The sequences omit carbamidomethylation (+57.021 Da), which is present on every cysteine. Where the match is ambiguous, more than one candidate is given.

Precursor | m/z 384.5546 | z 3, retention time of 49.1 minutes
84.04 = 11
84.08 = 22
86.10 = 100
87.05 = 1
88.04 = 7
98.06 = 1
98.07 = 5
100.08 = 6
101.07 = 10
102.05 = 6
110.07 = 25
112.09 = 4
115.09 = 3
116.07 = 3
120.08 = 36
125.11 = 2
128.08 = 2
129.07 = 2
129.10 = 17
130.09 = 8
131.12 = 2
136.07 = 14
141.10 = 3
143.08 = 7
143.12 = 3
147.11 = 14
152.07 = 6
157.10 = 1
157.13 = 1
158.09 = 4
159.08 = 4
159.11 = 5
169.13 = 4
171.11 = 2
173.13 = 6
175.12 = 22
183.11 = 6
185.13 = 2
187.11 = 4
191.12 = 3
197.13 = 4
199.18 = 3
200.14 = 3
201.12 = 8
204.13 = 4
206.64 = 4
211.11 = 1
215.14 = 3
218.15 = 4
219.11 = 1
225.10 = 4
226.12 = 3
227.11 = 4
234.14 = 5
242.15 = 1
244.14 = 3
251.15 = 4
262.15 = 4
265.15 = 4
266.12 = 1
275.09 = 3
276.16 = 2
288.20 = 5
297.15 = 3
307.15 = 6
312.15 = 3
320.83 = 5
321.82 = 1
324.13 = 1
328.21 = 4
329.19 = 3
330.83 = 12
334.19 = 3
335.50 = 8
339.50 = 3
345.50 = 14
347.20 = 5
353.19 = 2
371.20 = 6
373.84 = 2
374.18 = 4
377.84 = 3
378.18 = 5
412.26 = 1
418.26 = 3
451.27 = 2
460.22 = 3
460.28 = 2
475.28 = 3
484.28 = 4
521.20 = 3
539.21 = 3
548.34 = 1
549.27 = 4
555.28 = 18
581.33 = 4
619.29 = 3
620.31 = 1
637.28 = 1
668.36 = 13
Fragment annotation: 147.11 (y1) | 234.14 (y2) | 371.20 (y3) | 484.28 (y4) | 244.14 (b2) | 555.28 (b5) | 668.36 (b6) | 129.10 (y1-H2O) | 130.09 (y1-NH3) | 353.19 (y3-H2O) | 227.11 (b2-NH3) | 312.15 (internal PVD) | 451.27 (internal ILHS) | 84.08 (immonium K-NH3) | 86.10 (immonium L/I) | 88.04 (immonium D) | 110.07 (immonium H) | 112.09 (immonium R-NH3)
Interpretation: SRPVDILHSK, 0.99
Mods: none; Calculated mass: 1150.6459 Da; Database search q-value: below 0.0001; Protein match: Ermin (Ermn, Q5EBJ4); Protein positions: 158-167; Measured neutral mass: 1150.642 Da

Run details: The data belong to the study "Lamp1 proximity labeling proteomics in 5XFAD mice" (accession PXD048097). Sampled organism(s): Mus musculus. The sample: treatment: proximity labeling with Lamp1 bait. The digestion used trypsin. Setup: Q Exactive, HCD.